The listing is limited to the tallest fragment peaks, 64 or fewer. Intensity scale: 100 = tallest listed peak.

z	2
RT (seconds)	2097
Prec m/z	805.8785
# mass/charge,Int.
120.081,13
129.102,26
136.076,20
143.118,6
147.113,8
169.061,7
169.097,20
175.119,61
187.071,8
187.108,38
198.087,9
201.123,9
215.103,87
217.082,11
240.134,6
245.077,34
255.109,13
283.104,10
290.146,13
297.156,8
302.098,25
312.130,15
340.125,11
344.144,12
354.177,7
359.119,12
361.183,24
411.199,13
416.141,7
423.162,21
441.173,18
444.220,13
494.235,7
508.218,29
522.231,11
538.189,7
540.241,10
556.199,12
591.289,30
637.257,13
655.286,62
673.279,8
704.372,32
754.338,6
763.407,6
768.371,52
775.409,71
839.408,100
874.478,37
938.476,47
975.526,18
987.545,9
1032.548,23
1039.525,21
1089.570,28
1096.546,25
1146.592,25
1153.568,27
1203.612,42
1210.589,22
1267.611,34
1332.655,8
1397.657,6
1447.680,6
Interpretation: VDEGGGGTVALFM[+15.9949]ADR
Certainty: 0.99
Other candidates: -
Chemical formula: C67H107N19O25S | Calculated mass: 1609.7406 Da | Intensity explained: 79% | Backbone bonds with an ion: 14 of 15 | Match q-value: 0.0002 | Order taken from the database: V1-D2
Fragment annotation:
  120.081 imm(F)
  169.061 int(EG-H2O)
  175.119 y1
  187.071 int(EG)
  187.108 a2
  201.123 int(TV)
  215.103 b2
  217.082 int(DE-CO)
  245.077 int(DE)
  290.146 y2
  302.098 int(DEG)
  344.144 b3
  359.119 int(DEGG)
  361.183 y3
  444.220 y4-CH4SO
  508.218 y4
  591.289 y5-CH4SO
  655.286 y5
  673.279 b8
  704.372 y6-CH4SO
  754.338 b9-H2O
  768.371 y6
  775.409 y7-CH4SO
  839.408 y7
  874.478 y8-CH4SO
  938.476 y8
  975.526 y9-CH4SO
  1032.548 y10-CH4SO
  1039.525 y9
  1089.570 y11-CH4SO
  1096.546 y10
  1146.592 y12-CH4SO
  1153.568 y11
  1203.612 y13-CH4SO
  1210.589 y12
  1267.611 y13
  1332.655 y14-CH4SO
  1447.680 y15-CH4SO

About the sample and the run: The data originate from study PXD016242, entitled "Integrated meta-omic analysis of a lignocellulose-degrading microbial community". Digestion protease: trypsin. Recorded with HCD fragmentation (instrument: Q Exactive).